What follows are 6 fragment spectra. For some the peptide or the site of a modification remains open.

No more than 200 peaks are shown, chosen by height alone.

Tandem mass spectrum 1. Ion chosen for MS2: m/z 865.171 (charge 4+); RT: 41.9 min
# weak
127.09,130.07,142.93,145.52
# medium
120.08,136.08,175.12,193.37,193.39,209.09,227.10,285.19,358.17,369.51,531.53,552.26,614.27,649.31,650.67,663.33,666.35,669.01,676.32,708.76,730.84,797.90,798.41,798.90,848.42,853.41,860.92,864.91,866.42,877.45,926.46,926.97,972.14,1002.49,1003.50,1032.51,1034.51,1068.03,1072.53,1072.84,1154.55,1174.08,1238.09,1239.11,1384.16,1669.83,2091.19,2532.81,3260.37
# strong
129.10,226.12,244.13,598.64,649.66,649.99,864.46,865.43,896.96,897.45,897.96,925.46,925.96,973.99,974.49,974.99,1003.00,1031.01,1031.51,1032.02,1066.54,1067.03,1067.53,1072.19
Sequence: DKNWFYKEDVAGGPGPTTYARPEPSIYQNR isolated at M+1, 90%
Modifications: none
Protein: Protein CIMAP1C (CIMAP1C, Q8IXM7)
Species: Homo sapiens
Observed mass: 3456.655 Da (M+1 peak)
Peak labels:
120.08: imm. F
136.08: imm. Y
175.12: y1
226.12: b2-H2O
227.10: b2-NH3
244.13: b2
358.17: b3
649.66: y17+++
649.99: y17+++ isotope
797.90: y13++
798.41: y13++ isotope
848.42: y14++
877.45: y7
896.96: y15++
925.46: y16++
925.96: y16++ isotope
926.46: y16++ 2nd isotope
926.97: y16++ 3rd isotope
973.99: y17++
974.49: y17++ isotope
974.99: y17++ 2nd isotope
1002.49: y18++
1003.00: y18++ isotope
1003.50: y18++ 2nd isotope
1031.01: y19++
1031.51: y19++ isotope
1032.02: y19++ 2nd isotope
1066.54: y20++
1067.03: y20++ isotope
1067.53: y20++ 2nd isotope
1068.03: y20++ 3rd isotope
1238.09: y23++

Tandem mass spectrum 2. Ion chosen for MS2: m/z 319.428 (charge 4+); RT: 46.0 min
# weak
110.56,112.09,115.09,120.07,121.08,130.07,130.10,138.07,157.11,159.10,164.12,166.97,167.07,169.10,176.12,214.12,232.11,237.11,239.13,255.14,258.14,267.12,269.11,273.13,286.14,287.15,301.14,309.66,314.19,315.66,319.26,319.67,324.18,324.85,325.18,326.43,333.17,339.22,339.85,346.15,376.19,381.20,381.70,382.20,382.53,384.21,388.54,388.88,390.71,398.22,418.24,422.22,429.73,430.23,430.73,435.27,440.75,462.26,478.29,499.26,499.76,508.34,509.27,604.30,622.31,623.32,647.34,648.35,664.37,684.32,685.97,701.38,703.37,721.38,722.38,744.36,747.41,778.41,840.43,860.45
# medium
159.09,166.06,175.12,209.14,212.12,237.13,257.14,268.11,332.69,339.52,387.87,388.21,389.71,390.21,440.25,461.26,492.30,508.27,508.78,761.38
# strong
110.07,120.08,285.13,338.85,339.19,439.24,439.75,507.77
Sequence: IFHVNWFRR, 99%
Modifications: none
Protein: Phosphoenolpyruvate carboxykinase [GTP], mitochondrial (PCK2, Q16822)
Species: Homo sapiens
Observed mass: 1273.683 Da
Peak labels:
110.07: imm. H
112.09: imm. R-NH3
120.08: imm. F
121.08: imm. F isotope
157.11: y1-H2O
159.09: imm. W
175.12: y1
176.12: y1 isotope
209.14: int HV-CO
214.12: int VN
237.13: int HV
257.14: int FH-CO
258.14: int FH-CO isotope
285.13: int FH
286.14: int FH isotope
314.19: y2-NH3
324.18: y4-NH3++
332.69: y4++
338.85: y7+++
339.19: y7+++ isotope
339.52: y7+++ 2nd isotope
339.85: y7+++ 3rd isotope
381.20: y5-NH3++
384.21: int FHV
387.87: y8+++
388.21: y8+++ isotope
388.54: y8+++ 2nd isotope
388.88: y8+++ 3rd isotope
389.71: y5++
390.21: y5++ isotope
390.71: y5++ 2nd isotope
398.22: b3
430.73: y6-NH3++
439.24: y6++
439.75: y6++ isotope
440.25: y6++ 2nd isotope
440.75: y6++ 3rd isotope
461.26: y3-NH3
462.26: y3-NH3 isotope
478.29: y3
499.26: y7-NH3++
499.76: y7-NH3++ isotope
507.77: y7++
508.27: y7++ isotope
508.78: y7++ 2nd isotope
604.30: int NWFR
647.34: y4-NH3
648.35: y4-NH3 isotope
664.37: y4
761.38: y5-NH3
778.41: y5
860.45: y6-NH3

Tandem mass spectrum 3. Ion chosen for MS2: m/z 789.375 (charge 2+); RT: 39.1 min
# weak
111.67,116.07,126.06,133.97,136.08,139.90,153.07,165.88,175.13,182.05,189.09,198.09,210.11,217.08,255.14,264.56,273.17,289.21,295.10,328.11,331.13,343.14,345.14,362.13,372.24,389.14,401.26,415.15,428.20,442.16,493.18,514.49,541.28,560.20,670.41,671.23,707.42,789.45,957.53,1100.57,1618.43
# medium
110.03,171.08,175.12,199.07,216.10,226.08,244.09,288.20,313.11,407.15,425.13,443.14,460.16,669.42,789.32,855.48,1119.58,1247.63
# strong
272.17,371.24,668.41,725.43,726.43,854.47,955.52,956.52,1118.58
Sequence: NTN(deam)EYTEGPTVVPR, 90%; N(deam)TNEYTEGPTVVPR, 10%
Positional isomers that this scan does not fully resolve.
Modifications: deamidation on N3
Protein: Protein sprouty homolog 2 (SPRY2, O43597)
Species: Homo sapiens
Observed mass: 1576.735 Da
Peak labels (first sequence):
136.08: imm. Y
175.12: y1
189.09: int TN(deam)-CO
198.09: b2-H2O
199.07: b2-NH3
216.10: b2
217.08: int TN(deam)
255.14: y2-NH3
272.17: y2
273.17: y2 isotope
313.11: b3-H2O
331.13: b3
371.24: y3
372.24: y3 isotope
442.16: b4-H2O
443.14: b4-NH3
460.16: b4
668.41: y6
707.42: y7-H2O
725.43: y7
726.43: y7 isotope
854.47: y8
855.48: y8 isotope
955.52: y9
956.52: y9 isotope
957.53: y9 2nd isotope
1100.57: y10-H2O
1118.58: y10
1119.58: y10 isotope
1247.63: y11

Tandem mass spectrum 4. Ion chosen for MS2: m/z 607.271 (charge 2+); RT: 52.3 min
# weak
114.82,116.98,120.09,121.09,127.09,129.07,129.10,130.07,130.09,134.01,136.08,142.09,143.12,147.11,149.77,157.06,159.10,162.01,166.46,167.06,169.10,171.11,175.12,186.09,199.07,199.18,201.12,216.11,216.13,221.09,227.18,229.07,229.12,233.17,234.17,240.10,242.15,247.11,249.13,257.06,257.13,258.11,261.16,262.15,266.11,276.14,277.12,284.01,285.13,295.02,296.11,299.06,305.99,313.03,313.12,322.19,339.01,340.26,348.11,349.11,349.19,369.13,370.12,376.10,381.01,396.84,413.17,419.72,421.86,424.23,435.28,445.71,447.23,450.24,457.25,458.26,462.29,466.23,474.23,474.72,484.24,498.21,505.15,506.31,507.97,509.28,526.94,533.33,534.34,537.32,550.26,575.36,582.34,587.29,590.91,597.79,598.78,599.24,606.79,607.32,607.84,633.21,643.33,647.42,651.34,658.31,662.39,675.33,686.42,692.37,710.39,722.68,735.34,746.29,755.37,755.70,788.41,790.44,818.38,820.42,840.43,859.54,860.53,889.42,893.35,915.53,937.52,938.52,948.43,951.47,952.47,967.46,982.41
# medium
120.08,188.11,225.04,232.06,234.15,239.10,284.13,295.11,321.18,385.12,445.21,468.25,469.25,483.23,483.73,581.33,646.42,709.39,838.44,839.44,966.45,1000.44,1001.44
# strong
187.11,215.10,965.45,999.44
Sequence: DVC(cam)EQIFSSK isolated at M+1, 90%
Modifications: carbamidomethylation on C3
Protein: Reversion-inducing cysteine-rich protein with Kazal motifs (RECK, O95980)
Species: Homo sapiens
Observed mass: 1212.527 Da (M+1 peak)
Peak labels:
120.08: imm. F
121.09: imm. F isotope
129.10: y1-H2O
130.09: y1-NH3
147.11: y1
187.11: a2
188.11: a2 isotope
215.10: b2
216.11: b2 isotope
216.13: y2-H2O
233.17: int IF-CO
234.15: y2
240.10: int EQ-H2O
242.15: int QI
258.11: int EQ
261.16: int IF
321.18: y3
322.19: y3 isotope
419.72: y7++
450.24: y4-H2O
468.25: y4
469.25: y4 isotope
581.33: y5
582.34: y5 isotope
597.79: precursor-H2O++
606.79: precursor++
692.37: y6-NH3
709.39: y6
710.39: y6 isotope
820.42: y7-H2O
838.44: y7
839.44: y7 isotope

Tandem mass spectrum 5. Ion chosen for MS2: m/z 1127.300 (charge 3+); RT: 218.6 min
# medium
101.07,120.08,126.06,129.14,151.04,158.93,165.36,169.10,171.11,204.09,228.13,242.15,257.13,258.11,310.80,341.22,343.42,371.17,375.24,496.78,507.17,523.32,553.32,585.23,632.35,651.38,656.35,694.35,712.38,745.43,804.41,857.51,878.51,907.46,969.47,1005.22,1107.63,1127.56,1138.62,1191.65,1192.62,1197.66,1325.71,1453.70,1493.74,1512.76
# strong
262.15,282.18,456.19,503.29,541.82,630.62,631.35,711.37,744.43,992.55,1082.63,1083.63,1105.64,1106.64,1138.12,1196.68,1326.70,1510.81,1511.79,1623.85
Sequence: QVIQQNPALLPALLQ(deam)QLGQENPQLLQQISR, 35%; QVIQQNPALLPALLQQLGQENPQLLQQISR isolated at M+1, 30%; QVIQQNPALLPALLQQ(deam)LGQENPQLLQQISR, 30%
Protein: UV excision repair protein RAD23 homolog A (RAD23A, P54725)
Species: Homo sapiens
Observed mass: 3378.878 Da
Peak labels (first sequence):
101.07: a1
169.10: int PA
171.11: int LG
228.13: b2
242.15: int IQ
257.13: int QQ
258.11: int Q(deam)Q
262.15: y2
282.18: int PAL
341.22: b3
371.17: int QQN
375.24: y3
503.29: y4
541.82: y9++
631.35: y5
632.35: y5 isotope
694.35: b6-NH3
711.37: b6
712.38: b6 isotope
744.43: y6
745.43: y6 isotope
857.51: y7
992.55: b9
1082.63: y9
1083.63: y9 isotope
1105.64: b10
1106.64: b10 isotope
1107.63: b10 2nd isotope
1138.12: y20++
1138.62: y20++ isotope
1196.68: y10
1325.71: y11
1493.74: y13-NH3
1510.81: y13
1623.85: y14

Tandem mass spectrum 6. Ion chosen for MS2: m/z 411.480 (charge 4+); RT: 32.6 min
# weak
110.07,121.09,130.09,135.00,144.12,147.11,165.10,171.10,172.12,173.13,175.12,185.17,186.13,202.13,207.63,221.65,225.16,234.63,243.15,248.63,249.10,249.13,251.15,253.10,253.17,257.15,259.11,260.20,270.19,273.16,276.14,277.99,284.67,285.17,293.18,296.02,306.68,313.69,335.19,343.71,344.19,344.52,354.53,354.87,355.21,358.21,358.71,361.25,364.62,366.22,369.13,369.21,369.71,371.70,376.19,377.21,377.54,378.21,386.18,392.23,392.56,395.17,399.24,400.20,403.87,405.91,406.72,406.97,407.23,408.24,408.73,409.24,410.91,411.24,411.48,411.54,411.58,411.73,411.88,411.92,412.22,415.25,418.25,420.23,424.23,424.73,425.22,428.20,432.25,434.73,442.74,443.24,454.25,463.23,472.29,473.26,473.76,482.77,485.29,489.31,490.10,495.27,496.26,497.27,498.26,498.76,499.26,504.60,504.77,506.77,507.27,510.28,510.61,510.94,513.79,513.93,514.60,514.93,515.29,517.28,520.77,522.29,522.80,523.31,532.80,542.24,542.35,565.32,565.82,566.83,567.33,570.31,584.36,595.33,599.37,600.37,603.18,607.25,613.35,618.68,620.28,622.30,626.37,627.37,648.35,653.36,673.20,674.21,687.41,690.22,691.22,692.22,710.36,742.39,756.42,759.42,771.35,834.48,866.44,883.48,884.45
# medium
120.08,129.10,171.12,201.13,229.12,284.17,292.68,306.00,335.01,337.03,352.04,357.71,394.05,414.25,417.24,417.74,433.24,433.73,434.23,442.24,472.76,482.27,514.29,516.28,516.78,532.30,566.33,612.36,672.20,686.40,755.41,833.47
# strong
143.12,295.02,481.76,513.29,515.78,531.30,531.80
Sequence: (ac)-PSGKGIVEFSGKPAAR, 90%
Modifications: acetylation on the N-terminus
Protein: Non-POU domain-containing octamer-binding protein (NONO, Q15233)
Species: Homo sapiens
Observed mass: 1641.891 Da
Peak labels:
120.08: imm. F
121.09: imm. F isotope
175.12: y1
207.63: y4++
243.15: int GKG
270.19: int GIV
273.16: int SGK
335.19: y7-NH3++
343.71: y7++
354.53: y10+++
354.87: y10+++ isotope
355.21: y10+++ 2nd isotope
376.19: int VEF
392.23: y11+++
392.56: y11+++ isotope
408.24: y8-H2O++
414.25: y4
415.25: y4 isotope
417.24: y8++
417.74: y8++ isotope
418.25: y8++ 2nd isotope
420.23: int FSGK
472.76: y9-H2O++
473.26: y9-H2O++ isotope
473.76: y9-H2O++ 2nd isotope
481.76: y9++
482.27: y9++ isotope
482.77: y9++ 2nd isotope
522.29: y10-H2O++
531.30: y10++
531.80: y10++ isotope
532.30: y10++ 2nd isotope
532.80: y10++ 3rd isotope
542.35: y5
599.37: y6
600.37: y6 isotope
686.40: y7
687.41: y7 isotope
833.47: y8
834.48: y8 isotope

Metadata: Derived from Homo sapiens. Peptides were generated by digestion with trypsin. Method used for fragmentation: HCD.